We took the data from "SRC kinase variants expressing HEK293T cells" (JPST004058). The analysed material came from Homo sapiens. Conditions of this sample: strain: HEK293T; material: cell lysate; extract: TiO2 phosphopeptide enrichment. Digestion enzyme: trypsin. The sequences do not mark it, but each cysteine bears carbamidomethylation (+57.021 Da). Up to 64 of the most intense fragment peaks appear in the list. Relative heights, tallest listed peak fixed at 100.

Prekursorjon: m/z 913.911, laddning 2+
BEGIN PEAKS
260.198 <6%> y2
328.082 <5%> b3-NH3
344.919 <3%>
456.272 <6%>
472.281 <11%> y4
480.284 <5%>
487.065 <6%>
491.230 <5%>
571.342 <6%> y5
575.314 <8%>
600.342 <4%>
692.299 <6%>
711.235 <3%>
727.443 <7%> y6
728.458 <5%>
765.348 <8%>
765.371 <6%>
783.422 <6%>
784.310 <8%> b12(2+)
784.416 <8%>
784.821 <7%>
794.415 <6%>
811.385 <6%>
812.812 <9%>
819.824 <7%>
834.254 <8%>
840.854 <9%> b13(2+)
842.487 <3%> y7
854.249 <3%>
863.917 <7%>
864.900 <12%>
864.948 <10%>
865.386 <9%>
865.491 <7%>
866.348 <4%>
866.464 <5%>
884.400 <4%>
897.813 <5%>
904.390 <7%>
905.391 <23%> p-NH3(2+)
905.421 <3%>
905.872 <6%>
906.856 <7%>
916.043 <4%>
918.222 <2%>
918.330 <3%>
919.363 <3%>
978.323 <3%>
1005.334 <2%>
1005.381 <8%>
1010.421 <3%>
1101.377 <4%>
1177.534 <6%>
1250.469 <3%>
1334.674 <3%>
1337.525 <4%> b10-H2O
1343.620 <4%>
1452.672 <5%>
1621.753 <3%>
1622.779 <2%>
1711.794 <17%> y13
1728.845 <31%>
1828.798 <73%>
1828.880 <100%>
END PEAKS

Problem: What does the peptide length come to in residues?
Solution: Number of residues: 14.

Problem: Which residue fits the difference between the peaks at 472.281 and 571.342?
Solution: It works out to 99.061, which fits valine (V) (residue mass 99.068).

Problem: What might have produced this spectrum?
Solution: DNDFIY[Phospho]HDRVPDLK
Confidence: firm, 99%
Not ruled out: none

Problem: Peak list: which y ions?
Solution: y2, y4, y5, y6, y7 and y13.

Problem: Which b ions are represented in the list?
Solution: b12 and b13.

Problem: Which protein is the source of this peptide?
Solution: Programmed cell death 6-interacting protein (PDCD6IP, Q8WUM4), residues 314 to 327.